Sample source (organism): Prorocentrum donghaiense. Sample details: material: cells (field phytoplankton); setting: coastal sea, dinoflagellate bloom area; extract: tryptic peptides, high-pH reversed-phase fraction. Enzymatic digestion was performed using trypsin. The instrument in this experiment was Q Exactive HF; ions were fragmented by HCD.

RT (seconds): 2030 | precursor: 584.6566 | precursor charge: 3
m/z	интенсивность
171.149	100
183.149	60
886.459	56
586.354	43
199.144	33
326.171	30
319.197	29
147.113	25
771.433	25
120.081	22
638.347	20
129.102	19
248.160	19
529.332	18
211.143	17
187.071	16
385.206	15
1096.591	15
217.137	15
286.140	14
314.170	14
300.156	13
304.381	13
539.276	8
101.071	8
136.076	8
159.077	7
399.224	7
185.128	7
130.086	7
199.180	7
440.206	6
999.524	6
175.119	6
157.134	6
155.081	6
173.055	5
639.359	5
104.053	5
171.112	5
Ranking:
* VVDALGTPIDGQGPIATK [99%]
Modified residues: none
Molecular formula: C77H130N20O26
Calculated mass: 1750.9465 Da
Mass error: +0.8 ppm
Bond coverage: 11 of 17
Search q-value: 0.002
Precursor neutral mass: 1750.948 Da
Ions assigned: 101.071: Q immonium, 129.102: y1-H2O, 130.086: y1-NH3, 147.113: y1, 155.081: int GP, 157.134: int AL-CO, 159.077: int GT, 171.112: int LG, 171.149: a2, 173.055: int DG, 183.149: int PI-CO, 185.128: int AL, 187.071: int DA, 199.144: b2, 211.143: int PI, 248.160: y2, 286.140: int VDA, 300.156: int DAL, 314.170: b3, 319.197: y3, 326.171: int PID, 385.206: b4, 399.224: int VDAL, 529.332: y5, 586.354: y6, 638.347: b7-H2O, 771.433: y8, 886.459: y9, 1096.591: y11